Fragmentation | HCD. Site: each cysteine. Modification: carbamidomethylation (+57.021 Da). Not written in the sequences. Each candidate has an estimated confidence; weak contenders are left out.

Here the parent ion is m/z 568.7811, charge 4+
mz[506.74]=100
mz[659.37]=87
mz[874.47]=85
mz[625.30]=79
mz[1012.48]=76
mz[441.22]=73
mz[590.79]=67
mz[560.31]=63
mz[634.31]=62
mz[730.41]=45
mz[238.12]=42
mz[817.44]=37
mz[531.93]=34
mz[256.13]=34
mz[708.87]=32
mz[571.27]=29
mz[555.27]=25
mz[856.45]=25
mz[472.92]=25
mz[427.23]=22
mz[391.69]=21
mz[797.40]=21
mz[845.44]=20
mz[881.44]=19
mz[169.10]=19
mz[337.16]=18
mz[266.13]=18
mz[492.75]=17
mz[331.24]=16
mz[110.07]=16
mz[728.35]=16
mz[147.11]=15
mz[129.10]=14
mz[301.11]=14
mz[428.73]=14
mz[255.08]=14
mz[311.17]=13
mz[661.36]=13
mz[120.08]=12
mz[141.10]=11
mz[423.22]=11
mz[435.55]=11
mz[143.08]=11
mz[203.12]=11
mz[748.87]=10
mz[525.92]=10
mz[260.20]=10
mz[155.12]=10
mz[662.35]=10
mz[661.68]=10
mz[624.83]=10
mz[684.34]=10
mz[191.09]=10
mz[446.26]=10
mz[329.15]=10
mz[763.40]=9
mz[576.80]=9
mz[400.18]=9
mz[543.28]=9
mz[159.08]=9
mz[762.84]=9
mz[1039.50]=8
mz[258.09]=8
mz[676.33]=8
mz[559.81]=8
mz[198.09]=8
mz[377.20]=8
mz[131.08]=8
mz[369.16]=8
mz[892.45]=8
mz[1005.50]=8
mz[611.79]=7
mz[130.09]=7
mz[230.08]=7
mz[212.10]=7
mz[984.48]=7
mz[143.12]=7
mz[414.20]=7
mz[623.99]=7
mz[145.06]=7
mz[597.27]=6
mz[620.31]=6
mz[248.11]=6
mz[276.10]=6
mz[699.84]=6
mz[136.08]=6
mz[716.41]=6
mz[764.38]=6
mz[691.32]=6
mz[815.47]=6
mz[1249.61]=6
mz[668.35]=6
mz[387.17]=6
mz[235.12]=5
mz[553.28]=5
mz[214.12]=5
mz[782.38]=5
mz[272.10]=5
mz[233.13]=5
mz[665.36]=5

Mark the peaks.
110.07 imm(H)
129.10 y1-H2O
130.09 y1-NH3
131.08 AS-CO internal
141.10 AP-CO internal
145.06 GS internal
147.11 y1
159.08 AS internal
169.10 AP internal
212.10 PN internal
214.12 NV internal
230.08 ND internal
235.12 PH internal
238.12 PAS-H2O internal
248.11 b3-H2O
256.13 PAS internal
258.09 SMG-H2O internal
260.20 y2
266.13 b3
276.10 SMG internal
301.11 NDA internal
311.17 PNV internal
329.15 VND internal
331.24 y3
337.16 b4
377.20 AHAP internal
387.17 MPAS internal
391.69 b8 2+
400.18 AVND internal
414.20 NDAL internal
428.73 y9-H2O 2+
441.22 b9 2+
446.26 y4
506.74 b10 2+
543.28 y5-NH3
555.27 b11 2+
560.31 y5
571.27 b6
590.79 b12 2+
625.30 b13-H2O 2+
634.31 b13 2+
659.37 y6
676.33 PHPNVM internal
730.41 y7
762.84 b16-H2O 2+
782.38 b8
817.44 y8
856.45 y9-H2O
874.47 y9
881.44 b9
1005.50 y10
1012.48 b10

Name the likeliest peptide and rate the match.
GAHAPHPNVMPASMGSAVNDALK
Certainty: confident, 99%

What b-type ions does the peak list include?
b3, b4, b6, b8, b9, b10, b11, b12 and b13.

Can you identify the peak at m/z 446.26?
You are looking at y4 at m/z 446.26, which corresponds to the last 4 residues (DALK), charge 1+.